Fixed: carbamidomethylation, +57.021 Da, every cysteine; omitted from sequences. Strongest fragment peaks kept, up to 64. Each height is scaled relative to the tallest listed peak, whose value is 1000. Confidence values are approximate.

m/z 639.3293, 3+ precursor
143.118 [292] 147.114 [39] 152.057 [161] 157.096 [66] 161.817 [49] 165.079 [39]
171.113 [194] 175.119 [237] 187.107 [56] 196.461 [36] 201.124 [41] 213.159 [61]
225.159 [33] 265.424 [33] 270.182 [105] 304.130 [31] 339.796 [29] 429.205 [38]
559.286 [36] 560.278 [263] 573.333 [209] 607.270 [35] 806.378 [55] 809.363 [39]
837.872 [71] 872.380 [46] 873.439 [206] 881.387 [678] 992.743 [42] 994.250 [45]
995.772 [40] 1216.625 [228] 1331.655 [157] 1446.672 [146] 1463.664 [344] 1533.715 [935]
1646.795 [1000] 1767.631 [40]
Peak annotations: 175.119: y1 +R, 573.333: y5, 559.286: y10^2+, 1216.625: y11 +V, 1331.655: y12 +D, 1446.672: y13 +D, 1533.715: y14 +S, 1646.795: y15 +L, 873.439: y16^2+ +V, 171.113: b2 +GL, 270.182: b3 +V, 143.118: a2, 157.096: internal VG, 201.124: internal LS, 213.159: internal LV
Shortlist:
* GLVLSDDVGSREDTPLSR (very strong, 99%)
Mods: none; Formula: C79H134N24O31; Monoisotopic mass: 1914.9647 Da; Precursor error: +0.7 ppm; Explained intensity: 64%; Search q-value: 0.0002; Neutral mass: 1914.966 Da; Residues the ladder does not order: G1-L2, G9-D13, T14-S17

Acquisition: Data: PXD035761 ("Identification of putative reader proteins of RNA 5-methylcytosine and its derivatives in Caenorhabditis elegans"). Sampled organism(s): Caenorhabditis elegans. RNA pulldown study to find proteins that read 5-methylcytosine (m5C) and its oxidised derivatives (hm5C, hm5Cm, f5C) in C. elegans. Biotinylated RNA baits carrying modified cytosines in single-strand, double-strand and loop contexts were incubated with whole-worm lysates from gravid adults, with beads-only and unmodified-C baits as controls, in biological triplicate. Sample details: material: whole worm lysate, RNA bait pulldown; time: gravid adult; medium: NGM plates with E. coli HB101. The proteins underwent trypsin digestion. Measured on Q Exactive. Fragments with a clear isotope pattern were recalculated as singly charged ions.